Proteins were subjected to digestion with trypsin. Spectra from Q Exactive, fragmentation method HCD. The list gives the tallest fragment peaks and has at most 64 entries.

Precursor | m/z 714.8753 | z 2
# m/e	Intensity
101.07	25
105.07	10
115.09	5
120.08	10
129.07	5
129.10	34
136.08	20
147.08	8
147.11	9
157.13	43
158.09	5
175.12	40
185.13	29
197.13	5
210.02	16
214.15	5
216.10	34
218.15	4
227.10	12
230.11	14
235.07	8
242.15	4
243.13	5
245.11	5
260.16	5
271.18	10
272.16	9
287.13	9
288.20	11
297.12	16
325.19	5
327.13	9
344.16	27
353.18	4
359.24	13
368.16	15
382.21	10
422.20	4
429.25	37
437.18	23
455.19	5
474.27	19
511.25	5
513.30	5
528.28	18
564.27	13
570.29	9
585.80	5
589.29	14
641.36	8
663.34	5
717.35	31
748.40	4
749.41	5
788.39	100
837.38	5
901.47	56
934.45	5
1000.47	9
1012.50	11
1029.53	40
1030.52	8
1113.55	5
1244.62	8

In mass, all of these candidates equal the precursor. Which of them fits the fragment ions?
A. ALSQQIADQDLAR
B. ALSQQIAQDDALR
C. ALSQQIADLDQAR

(B)
The matched b and y ions number 12 for A, 14 for B and 10 for C.

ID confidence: confident, 99%
Annotation: 175.12 y1, 288.20 y2, 359.24 y3, 474.27 y4, 589.29 y5, 717.35 y6, 788.39 y7, 901.47 y8, 1029.53 y9, 1244.62 y11, 185.13 b2, 272.16 b3, 528.28 b5, 641.36 b6, 158.09 y1-NH3, 271.18 y2-NH3, 1012.50 y9-NH3, 570.29 y10-H2O 2+, 382.21 b4-H2O, 511.25 b5-NH3, 157.13 a2, 214.15 int. QI-CO, 216.10 int. SQ, 242.15 int. QI, 344.16 int. SQQ, 101.07 imm. Q